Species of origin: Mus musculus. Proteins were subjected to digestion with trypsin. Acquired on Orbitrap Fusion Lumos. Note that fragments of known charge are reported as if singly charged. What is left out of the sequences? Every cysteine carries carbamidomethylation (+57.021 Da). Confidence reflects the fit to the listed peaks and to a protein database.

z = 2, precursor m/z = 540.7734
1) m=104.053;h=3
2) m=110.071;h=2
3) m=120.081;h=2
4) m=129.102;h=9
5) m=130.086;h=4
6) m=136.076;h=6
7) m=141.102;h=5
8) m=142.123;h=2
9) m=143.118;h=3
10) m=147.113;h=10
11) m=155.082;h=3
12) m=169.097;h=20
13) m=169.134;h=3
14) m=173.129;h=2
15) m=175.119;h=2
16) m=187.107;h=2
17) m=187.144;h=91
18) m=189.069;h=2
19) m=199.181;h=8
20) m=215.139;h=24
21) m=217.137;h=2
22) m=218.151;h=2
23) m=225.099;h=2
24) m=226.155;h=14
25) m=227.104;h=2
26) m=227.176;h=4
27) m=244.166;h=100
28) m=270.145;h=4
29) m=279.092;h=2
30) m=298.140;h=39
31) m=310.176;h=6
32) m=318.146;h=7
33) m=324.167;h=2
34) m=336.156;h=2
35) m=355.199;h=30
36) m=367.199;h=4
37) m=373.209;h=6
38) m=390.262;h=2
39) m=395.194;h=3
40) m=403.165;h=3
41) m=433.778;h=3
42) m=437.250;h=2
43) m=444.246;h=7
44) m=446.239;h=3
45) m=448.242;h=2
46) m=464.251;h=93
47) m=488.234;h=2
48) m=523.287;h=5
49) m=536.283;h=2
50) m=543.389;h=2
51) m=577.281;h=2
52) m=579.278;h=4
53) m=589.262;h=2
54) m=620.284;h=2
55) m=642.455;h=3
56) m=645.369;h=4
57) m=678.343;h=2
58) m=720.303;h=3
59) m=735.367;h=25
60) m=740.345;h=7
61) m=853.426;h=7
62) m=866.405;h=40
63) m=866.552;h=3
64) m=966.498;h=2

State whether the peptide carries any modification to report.
No, none to report.

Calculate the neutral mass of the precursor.
With 1.00728 as the proton mass, (m/z − 1.00728) × 2 = 1079.532 Da.

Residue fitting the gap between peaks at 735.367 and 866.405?
A gap of 131.038 fits methionine (M), residue mass 131.040.

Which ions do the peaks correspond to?
  104.053 Imm-M
  129.102 y1-H2O
  130.086 y1-NH3
  136.076 Imm-Y
  147.113 y1
  155.082 int. PG
  187.144 a2
  189.069 int. MG
  215.139 b2
  310.176 y2
  318.146 int. PGY
  367.199 y3
  403.165 int. MGVD
  446.239 y4-H2O
  464.251 y4
  579.278 y5
  678.343 y6
  735.367 y7
  866.405 y8

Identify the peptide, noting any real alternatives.
TLMGVDPGYK (confidence 99%)

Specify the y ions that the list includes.
y1, y2, y3, y4, y5, y6, y7 and y8.

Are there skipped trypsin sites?
None were missed.

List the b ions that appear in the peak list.
b2.